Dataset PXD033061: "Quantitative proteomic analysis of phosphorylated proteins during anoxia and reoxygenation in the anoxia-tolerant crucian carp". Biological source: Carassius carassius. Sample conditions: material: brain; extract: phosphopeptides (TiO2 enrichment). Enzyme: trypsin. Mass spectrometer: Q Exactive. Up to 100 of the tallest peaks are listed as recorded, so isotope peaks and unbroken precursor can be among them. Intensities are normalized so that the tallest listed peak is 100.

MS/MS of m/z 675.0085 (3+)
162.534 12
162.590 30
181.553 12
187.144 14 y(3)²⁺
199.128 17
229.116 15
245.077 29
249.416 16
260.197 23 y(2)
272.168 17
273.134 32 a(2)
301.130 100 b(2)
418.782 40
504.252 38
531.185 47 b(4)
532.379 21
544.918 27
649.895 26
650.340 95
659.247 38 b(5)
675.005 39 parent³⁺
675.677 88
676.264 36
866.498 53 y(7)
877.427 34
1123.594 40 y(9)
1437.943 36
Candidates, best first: {"HYDDQKLQEYTQTILK": "strong"}
Molecular formula: C90H139N23O30
Error: -1.1 ppm
Share of listed intensity explained: 40%
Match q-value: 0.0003
Measured neutral mass: 2022.004 Da